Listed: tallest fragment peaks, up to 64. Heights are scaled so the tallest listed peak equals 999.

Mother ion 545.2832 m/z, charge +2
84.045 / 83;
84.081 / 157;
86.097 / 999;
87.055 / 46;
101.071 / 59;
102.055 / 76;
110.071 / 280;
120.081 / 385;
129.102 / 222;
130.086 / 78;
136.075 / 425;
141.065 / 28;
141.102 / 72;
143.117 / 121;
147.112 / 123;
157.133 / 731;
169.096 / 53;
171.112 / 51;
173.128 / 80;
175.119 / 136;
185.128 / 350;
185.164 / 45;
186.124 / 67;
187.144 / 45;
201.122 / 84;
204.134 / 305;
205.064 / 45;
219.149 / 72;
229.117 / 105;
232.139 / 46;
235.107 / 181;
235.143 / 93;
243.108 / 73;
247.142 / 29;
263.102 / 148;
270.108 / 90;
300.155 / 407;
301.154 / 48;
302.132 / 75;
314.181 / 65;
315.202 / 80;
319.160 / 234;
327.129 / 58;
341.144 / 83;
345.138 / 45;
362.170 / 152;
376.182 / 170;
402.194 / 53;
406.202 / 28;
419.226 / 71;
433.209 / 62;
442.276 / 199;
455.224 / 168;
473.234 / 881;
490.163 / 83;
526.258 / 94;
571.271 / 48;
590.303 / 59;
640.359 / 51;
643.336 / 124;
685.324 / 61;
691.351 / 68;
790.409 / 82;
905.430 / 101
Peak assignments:
* 147.112 = y1 +K
* 204.134 = y2 +G
* 319.160 = y3 +N[Deamidated]
* 376.182 = y4 +G
* 473.234 = y5 +P
* 643.336 = y7 +VA
* 790.409 = y8 +F
* 905.430 = y9 +D
* 185.128 = b2 +AL
* 300.155 = b3 +D
* 129.102 = y1-18
* 130.086 = y1-17
* 186.124 = y2-18
* 302.132 = y3-17
* 157.133 = a2
* 141.102 = internal-AP-28
* 143.117 = internal-VA-28
* 169.096 = internal-AP
* 171.112 = internal-VA
* 201.122 = internal-LD-28
* 219.149 = internal-FV-28
* 229.117 = internal-LD
* 235.107 = internal-DF-28
* 247.142 = internal-FV
* 263.102 = internal-DF
* 270.108 = internal-PGN[Deamidated]
* 327.129 = internal-PGN[Deamidated]G
* 341.144 = internal-APGN[Deamidated]
* 362.170 = internal-DFV
* 433.209 = internal-DFVA
* 84.081 = immonium K-17
* 86.097 = immonium L/I
* 120.081 = immonium F
Likeliest peptide: ALDFVAPGN[Deamidated]GK (very strong)
Formula: C49H76N12O16
Share of listed intensity explained: 71%
Species: Mytilus edulis

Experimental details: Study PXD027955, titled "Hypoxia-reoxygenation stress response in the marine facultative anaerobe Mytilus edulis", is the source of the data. Source species: Mytilus edulis. Sample details: material: digestive gland mitochondria; extract: phosphoprotein enrichment; treatment: normoxic control. Proteins were proteolysed with trypsin. Source instrument: Q Exactive.